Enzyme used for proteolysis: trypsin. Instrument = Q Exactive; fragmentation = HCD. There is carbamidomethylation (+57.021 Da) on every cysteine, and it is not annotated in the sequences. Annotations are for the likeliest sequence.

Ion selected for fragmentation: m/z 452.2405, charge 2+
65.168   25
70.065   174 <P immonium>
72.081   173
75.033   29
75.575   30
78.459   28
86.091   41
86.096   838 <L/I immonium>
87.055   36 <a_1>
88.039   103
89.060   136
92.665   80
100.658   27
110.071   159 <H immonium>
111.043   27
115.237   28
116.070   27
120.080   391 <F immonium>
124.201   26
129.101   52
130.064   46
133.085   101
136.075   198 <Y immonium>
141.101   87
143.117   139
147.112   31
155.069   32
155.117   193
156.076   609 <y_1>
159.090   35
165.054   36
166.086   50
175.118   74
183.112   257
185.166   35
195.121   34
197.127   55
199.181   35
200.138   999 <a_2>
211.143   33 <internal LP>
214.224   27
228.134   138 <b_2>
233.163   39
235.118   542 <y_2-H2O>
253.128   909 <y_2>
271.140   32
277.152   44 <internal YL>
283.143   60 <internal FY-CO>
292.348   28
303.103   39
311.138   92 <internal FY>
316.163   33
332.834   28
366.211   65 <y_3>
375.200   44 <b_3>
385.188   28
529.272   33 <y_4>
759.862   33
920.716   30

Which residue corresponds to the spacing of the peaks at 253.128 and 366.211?
Spacing 113.083 -> leucine or isoleucine (L/I), residue mass 113.084.

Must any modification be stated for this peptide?
No modification to report.

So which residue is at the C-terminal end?
H = histidine.

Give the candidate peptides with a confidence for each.
NLFYLPH, 95%

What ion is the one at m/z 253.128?
Ion: y_2. m/z: 253.128. Corresponds to the last 2 residues (PH), charge 1+.

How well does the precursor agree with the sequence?
Calculated m/z 452.2398 implies an error of +1.6 ppm.

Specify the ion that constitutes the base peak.
The signal at m/z 200.138 corresponds to a_2, namely the first 2 residues (NL), charge 1+, minus CO.

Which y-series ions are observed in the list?
y1, y2, y3 and y4.